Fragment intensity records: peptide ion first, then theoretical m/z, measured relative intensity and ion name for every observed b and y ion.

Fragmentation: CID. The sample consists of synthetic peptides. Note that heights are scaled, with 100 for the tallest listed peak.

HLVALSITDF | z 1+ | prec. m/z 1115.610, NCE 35
[350.22 2] (b3),
[382.16 1] (y3),
[421.26 8] (b4),
[534.34 32] (b5),
[582.28 2] (y5),
[621.37 22] (b6),
[695.36 2] (y6),
[734.46 34] (b7),
[766.40 6] (y7),
[835.50 29] (b8),
[865.47 7] (y8),
[950.53 100] (b9),
[978.55 1] (y9)

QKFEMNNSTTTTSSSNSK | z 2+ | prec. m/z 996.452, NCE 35
[348.19 2] (y3),
[404.23 3] (b3),
[435.22 7] (y4),
[456.72 1] (y9(2+)),
[507.24 1] (y10(2+)),
[522.25 10] (y5),
[533.27 2] (b4),
[540.74 1] (b9(2+)),
[591.27 1] (b10(2+)),
[607.78 1] (y12(2+)),
[609.28 22] (y6),
[664.31 2] (b5),
[692.31 2] (b12(2+)),
[710.33 25] (y7),
[730.32 1] (y14(2+)),
[735.83 1] (b13(2+)),
[778.36 2] (b6),
[779.35 1] (b14(2+)),
[811.38 22] (y8),
[822.86 1] (b15(2+)),
[868.38 4] (y16(2+)),
[879.88 2] (b16(2+)),
[892.40 4] (b7),
[912.43 25] (y9),
[932.42 11] (y17(2+)),
[979.43 100] (b8),
[1013.47 16] (y10),
[1080.48 3] (b9),
[1100.51 22] (y11),
[1181.53 3] (b10),
[1214.55 17] (y12),
[1282.57 3] (b11),
[1328.59 24] (y13),
[1383.62 4] (b12),
[1459.63 18] (y14),
[1470.65 3] (b13),
[1557.68 1] (b14),
[1588.68 8] (y15),
[1644.72 1] (b15),
[1735.74 12] (y16),
[1758.76 1] (b16),
[1845.79 1] (b17),
[1863.84 1] (y17)

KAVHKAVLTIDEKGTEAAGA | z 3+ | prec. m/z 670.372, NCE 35
[200.14 1] (b2),
[218.11 2] (y3),
[282.68 1] (b5(2+)),
[289.15 2] (y4),
[299.21 1] (b3),
[318.20 1] (b6(2+)),
[367.74 4] (b7(2+)),
[417.20 1] (y9(2+)),
[418.19 3] (y5),
[424.28 15] (b8(2+)),
[436.27 4] (b4),
[474.72 11] (y10(2+)),
[474.80 11] (b9(2+)),
[519.24 1] (y6),
[531.26 38] (y11(2+)),
[531.35 38] (b10(2+)),
[564.36 4] (b5),
[576.26 5] (y7),
[581.78 4] (y12(2+)),
[588.86 13] (b11(2+)),
[635.40 46] (b6),
[638.33 7] (y13(2+)),
[653.38 12] (b12(2+)),
[704.36 3] (y8),
[717.43 13] (b13(2+)),
[723.38 1] (y15(2+)),
[734.47 6] (b7),
[745.94 6] (b14(2+)),
[787.43 6] (y16(2+)),
[796.46 12] (b15(2+)),
[833.40 9] (y9),
[847.55 8] (b8),
[855.95 2] (y17(2+)),
[860.98 32] (b16(2+)),
[896.50 63] (b17(2+)),
[905.49 7] (y18(2+)),
[932.02 100] (b18(2+)),
[941.01 8] (y19(2+)),
[948.43 24] (y10),
[948.60 24] (b9),
[960.53 7] (b19(2+)),
[1061.51 8] (y11),
[1061.68 8] (b10),
[1162.56 5] (y12),
[1176.71 2] (b11),
[1275.64 1] (y13),
[1305.75 1] (b12),
[1374.71 1] (y14),
[1433.85 1] (b13),
[1445.75 1] (y15)

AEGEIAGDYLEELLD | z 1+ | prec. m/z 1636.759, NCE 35
[500.24 1] (b5),
[618.30 1] (y5),
[628.29 1] (b7),
[743.32 6] (b8),
[894.45 4] (y7),
[906.38 16] (b9),
[1019.47 14] (b10),
[1066.49 2] (y9),
[1137.53 3] (y10),
[1148.51 24] (b11),
[1250.62 6] (y11),
[1277.55 56] (b12),
[1379.66 1] (y12),
[1390.64 100] (b13),
[1436.68 6] (y13),
[1503.72 87] (b14)

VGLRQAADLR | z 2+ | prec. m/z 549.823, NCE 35
[157.10 1] (b2),
[175.12 4] (y1),
[270.18 1] (b3),
[273.16 1] (y5(2+)),
[288.20 77] (y2),
[313.19 1] (b6(2+)),
[337.19 1] (y6(2+)),
[403.23 1] (y3),
[406.22 1] (b8(2+)),
[426.28 1] (b4),
[471.78 1] (y8(2+)),
[474.27 1] (y4),
[500.29 1] (y9(2+)),
[545.30 1] (y5),
[554.34 1] (b5),
[625.38 1] (b6),
[673.36 1] (y6),
[696.42 1] (b7),
[811.44 100] (b8),
[829.46 1] (y7),
[924.53 2] (b9),
[942.55 1] (y8),
[999.57 1] (y9)

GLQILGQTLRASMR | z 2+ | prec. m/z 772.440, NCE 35
[299.17 100] (b3),
[306.16 10] (y2),
[393.19 25] (y3),
[412.26 62] (b4),
[464.23 50] (y4),
[510.27 32] (y9(2+)),
[525.34 33] (b5),
[566.82 29] (y10(2+)),
[576.35 24] (b11(2+)),
[582.36 21] (b6),
[620.33 23] (y5),
[623.36 39] (y11(2+)),
[685.38 27] (b13(2+)),
[687.39 86] (y12(2+)),
[710.42 47] (b7),
[733.41 34] (y6),
[811.47 14] (b8),
[834.46 22] (y7),
[924.55 25] (b9),
[962.52 19] (y8),
[1019.54 49] (y9),
[1080.65 49] (b10),
[1132.63 22] (y10),
[1151.69 19] (b11),
[1238.72 30] (b12),
[1245.71 11] (y11),
[1369.76 93] (b13),
[1373.77 6] (y12)